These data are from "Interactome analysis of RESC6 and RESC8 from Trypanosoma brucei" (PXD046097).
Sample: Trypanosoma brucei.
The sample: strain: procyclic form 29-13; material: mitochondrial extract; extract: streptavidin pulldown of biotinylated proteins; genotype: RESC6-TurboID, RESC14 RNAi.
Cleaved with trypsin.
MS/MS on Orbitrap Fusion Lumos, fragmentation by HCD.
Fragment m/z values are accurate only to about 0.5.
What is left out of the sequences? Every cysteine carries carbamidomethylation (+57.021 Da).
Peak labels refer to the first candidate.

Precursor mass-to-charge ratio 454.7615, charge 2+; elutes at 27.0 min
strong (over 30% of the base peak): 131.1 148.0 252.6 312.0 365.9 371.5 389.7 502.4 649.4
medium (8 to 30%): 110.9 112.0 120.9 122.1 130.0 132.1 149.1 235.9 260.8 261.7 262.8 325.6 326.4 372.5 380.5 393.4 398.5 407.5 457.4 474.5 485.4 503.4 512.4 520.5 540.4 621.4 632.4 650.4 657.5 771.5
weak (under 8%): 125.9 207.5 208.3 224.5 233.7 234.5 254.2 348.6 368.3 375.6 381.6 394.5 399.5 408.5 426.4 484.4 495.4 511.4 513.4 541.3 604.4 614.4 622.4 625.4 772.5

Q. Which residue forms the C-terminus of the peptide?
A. Lysine (K).

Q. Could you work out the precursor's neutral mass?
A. That works out to 907.508 Da: (m/z − 1.00728) × 2.

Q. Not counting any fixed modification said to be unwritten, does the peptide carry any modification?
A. Nope.

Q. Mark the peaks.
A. {"407.5": "y(3)", "520.5": "y(4)", "657.5": "y(5)", "771.5": "y(6)", "502.4": "b(4)", "649.4": "b(5)", "484.4": "b(4)-18", "485.4": "b(4)-17", "632.4": "b(5)-17", "408.5": "y(3) isotope", "503.4": "b(4) isotope", "650.4": "b(5) isotope", "772.5": "y(6) isotope"}

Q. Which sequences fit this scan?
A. HNHLFIK 0.98

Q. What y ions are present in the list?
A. y3, y4, y5 and y6.

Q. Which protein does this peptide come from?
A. Acetyl-CoA carboxylase, putative (Tb08.10K10.720, Q57YR7), residues 1252 to 1258.